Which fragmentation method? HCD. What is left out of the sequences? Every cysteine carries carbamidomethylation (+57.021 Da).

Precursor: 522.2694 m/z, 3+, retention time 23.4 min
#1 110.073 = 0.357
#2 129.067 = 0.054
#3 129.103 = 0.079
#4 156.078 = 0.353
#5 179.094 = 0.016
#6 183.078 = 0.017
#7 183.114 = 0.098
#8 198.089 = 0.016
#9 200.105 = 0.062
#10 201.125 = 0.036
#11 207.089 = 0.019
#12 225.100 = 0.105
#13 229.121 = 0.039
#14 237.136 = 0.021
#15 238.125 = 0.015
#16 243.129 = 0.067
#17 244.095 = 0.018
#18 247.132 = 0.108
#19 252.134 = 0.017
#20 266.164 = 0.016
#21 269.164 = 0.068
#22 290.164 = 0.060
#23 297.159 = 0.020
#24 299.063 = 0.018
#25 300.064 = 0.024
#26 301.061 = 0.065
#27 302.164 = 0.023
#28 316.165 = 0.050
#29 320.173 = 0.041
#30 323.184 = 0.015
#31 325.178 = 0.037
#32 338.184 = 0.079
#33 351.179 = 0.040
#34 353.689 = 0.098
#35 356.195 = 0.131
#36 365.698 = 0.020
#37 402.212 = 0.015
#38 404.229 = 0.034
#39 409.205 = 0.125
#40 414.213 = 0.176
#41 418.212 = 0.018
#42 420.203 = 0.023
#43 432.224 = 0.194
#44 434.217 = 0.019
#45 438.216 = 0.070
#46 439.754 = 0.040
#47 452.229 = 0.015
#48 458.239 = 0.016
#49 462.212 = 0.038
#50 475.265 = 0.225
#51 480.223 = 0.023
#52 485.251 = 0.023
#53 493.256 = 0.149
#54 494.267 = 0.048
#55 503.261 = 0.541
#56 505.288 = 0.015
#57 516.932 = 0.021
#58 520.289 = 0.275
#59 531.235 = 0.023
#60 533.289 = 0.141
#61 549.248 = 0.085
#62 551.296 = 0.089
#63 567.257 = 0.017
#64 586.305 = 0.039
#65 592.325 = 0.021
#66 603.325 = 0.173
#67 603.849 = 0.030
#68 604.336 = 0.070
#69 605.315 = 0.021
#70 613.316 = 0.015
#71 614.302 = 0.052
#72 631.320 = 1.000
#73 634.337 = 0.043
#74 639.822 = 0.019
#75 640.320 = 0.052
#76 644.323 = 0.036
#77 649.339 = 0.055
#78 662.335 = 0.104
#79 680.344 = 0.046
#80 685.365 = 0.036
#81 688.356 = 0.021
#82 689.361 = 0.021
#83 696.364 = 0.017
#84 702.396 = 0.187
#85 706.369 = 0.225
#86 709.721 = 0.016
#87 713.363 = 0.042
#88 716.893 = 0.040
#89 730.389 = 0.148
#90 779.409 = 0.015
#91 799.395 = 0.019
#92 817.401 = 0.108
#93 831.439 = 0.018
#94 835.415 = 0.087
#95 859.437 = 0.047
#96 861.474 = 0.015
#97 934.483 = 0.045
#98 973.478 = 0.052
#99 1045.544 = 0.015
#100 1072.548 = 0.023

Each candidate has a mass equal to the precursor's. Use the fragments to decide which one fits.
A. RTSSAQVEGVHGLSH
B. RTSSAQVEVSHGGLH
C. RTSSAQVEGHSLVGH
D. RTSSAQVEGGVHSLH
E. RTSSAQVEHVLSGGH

D; RTSSAQVEGGVHSLH.

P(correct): 0.99
Matched peaks: 110.073 (Imm-H) | 156.078 (y1) | 183.114 (internal-SL-H2O) | 200.105 (internal-AQ) | 201.125 (internal-SL) | 207.089 (internal-HS-H2O) | 225.100 (internal-HS) | 229.121 (internal-VE) | 237.136 (internal-VH) | 238.125 (y4-H2O++) | 243.129 (b5-H2O++) | 244.095 (internal-EGG) | 247.132 (y4++) | 252.134 (b5++) | 269.164 (y2) | 316.165 (b6++) | 325.178 (y6++) | 338.184 (y3-H2O) | 351.179 (internal-GGVH) | 353.689 (y7++) | 356.195 (y3) | 365.698 (b7++) | 404.229 (a4) | 409.205 (y8-H2O++) | 414.213 (b4-H2O) | 418.212 (y8++) | 432.224 (b4) | 475.265 (a5) | 485.251 (b5-H2O) | 493.256 (y4) | 503.261 (b5) | 592.325 (y5) | 603.325 (a6) | 613.316 (b6-H2O) | 631.320 (b6) | 639.822 (b13-H2O++) | 688.356 (y7-H2O) | 696.364 (b14-H2O++) | 702.396 (a7) | 706.369 (y7) | 713.363 (b7-NH3) | 730.389 (b7) | 817.401 (y8-H2O) | 831.439 (a8) | 835.415 (y8) | 859.437 (b8) | 934.483 (y9) | 973.478 (b10) | 1072.548 (b11)